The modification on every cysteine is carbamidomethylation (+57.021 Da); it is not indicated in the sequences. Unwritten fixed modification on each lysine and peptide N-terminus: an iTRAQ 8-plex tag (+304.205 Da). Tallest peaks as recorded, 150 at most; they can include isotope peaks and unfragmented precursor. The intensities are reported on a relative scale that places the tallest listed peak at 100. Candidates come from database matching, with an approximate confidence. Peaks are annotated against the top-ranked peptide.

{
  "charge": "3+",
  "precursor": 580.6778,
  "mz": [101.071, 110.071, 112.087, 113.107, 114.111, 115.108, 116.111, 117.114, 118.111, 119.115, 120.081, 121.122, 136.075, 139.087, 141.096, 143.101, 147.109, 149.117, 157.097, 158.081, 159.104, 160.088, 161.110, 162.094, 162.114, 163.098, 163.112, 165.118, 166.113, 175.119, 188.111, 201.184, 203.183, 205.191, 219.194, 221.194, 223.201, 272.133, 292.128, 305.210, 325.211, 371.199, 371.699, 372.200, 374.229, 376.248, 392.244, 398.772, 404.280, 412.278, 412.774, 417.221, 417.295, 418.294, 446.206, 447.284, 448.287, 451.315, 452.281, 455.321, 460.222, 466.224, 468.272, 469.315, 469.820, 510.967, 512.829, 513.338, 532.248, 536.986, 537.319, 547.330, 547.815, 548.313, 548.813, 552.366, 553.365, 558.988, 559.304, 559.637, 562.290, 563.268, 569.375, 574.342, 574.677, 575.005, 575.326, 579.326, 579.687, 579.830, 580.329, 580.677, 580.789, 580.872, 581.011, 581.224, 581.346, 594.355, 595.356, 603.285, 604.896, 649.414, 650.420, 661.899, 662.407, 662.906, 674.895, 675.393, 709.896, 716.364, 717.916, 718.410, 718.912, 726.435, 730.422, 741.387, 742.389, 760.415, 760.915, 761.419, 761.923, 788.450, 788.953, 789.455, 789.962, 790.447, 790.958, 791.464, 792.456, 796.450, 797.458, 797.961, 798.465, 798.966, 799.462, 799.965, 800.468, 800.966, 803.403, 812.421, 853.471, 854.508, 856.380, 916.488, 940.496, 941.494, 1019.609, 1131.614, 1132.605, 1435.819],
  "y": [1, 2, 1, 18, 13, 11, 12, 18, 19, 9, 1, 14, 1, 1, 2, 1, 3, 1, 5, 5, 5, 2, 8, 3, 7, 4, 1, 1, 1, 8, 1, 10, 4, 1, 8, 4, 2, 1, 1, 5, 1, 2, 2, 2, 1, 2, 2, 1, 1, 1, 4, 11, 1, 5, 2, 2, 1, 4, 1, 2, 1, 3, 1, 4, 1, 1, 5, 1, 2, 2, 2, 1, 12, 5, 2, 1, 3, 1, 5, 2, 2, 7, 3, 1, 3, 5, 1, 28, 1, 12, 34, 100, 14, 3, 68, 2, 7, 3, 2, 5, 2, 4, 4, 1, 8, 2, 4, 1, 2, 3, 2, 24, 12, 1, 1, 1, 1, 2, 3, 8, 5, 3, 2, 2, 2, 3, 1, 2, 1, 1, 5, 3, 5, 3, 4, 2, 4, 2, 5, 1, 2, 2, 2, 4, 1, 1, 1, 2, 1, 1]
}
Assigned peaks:
175.119 y_1
417.221 y_3
532.248 y_4
603.285 y_5
716.364 y_6
803.403 y_7
916.488 y_8
674.895 y_9^2
392.244 b_1
412.774 b_2^2
469.315 b_3^2
512.829 b_4^2
569.375 b_5^2
604.896 b_6^2
662.407 b_7^2
726.435 b_8^2
272.133 y_2-NH3
717.916 b_8-NH3^2
574.677 prec-H2O^3
575.005 prec-NH3^3
580.677 prec^3
101.071 imm(Q)
112.087 imm(R-NH3)
305.210 intact tag
113.107 reporter
114.111 reporter
115.108 reporter
116.111 reporter
117.114 reporter
118.111 reporter
119.115 reporter
121.122 reporter
469.820 b_3^2+i
581.011 prec^3+i
581.346 prec^3+2i
662.906 b_7^2+i
675.393 y_9^2+i
Sequence: SKLSIADQNR, probability 0.99
Calculated mass: 1739.0151 Da
Mass error: -2.0 ppm
Cleavages seen: 9 of 9
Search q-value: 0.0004
Precursor neutral mass: 1739.012 Da
Residues the ladder does not order: none

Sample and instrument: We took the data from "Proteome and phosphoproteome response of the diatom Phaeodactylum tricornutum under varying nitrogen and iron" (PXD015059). Organism: Phaeodactylum tricornutum. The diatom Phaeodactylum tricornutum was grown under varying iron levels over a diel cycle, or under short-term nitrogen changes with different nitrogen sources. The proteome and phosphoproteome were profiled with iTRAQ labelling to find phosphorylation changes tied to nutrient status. Proteolysis: trypsin. Instrument = LTQ Orbitrap Velos.